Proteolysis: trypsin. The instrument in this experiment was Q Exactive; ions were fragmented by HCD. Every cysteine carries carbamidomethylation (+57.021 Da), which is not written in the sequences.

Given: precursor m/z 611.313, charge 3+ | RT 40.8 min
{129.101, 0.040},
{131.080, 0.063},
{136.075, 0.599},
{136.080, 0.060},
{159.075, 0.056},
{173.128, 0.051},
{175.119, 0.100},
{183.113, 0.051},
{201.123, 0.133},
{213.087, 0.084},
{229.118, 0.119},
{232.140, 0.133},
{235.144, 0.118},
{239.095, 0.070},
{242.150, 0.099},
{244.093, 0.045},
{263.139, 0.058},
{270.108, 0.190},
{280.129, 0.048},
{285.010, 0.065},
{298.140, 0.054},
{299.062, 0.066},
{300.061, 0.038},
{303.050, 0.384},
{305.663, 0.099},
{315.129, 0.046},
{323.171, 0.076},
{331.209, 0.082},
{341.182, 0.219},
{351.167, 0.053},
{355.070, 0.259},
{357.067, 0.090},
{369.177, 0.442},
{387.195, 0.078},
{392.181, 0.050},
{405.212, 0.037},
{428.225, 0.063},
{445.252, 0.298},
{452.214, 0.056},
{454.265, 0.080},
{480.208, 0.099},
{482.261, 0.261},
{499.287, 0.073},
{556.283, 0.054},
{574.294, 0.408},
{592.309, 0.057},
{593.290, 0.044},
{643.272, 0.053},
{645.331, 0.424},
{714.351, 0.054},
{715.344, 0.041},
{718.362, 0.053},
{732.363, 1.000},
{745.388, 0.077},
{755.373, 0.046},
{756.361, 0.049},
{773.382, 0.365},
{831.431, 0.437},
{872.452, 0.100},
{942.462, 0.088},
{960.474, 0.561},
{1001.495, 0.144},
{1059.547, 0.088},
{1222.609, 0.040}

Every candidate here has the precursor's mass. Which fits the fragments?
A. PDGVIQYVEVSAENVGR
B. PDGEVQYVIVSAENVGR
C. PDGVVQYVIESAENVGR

A, which is PDGVIQYVEVSAENVGR.

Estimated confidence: very strong, 99%
What each peak is: 131.080 = SA-CO internal; 136.075 = immonium Y; 159.075 = SA internal; 175.119 = y1; 201.123 = VE-CO internal; 213.087 = b2; 229.118 = VE internal; 232.140 = y2; 235.144 = YV-CO internal; 242.150 = IQ internal; 244.093 = EN internal; 263.139 = YV internal; 270.108 = b3; 315.129 = AEN internal; 323.171 = y6²⁺; 331.209 = y3; 341.182 = a4; 351.167 = b4-H2O; 369.177 = b4; 392.181 = YVE internal; 405.212 = IQY internal; 428.225 = y4-NH3; 445.252 = y4; 454.265 = a5; 482.261 = b5; 556.283 = y5-H2O; 574.294 = y5; 592.309 = b6-H2O; 593.290 = b6-NH3; 645.331 = y6; 714.351 = y7-H2O; 732.363 = y7; 745.388 = a7; 755.373 = b7-H2O; 756.361 = b7-NH3; 773.382 = b7; 831.431 = y8; 872.452 = b8; 942.462 = y9-H2O; 960.474 = y9; 1001.495 = b9; 1059.547 = y10; 1222.609 = y11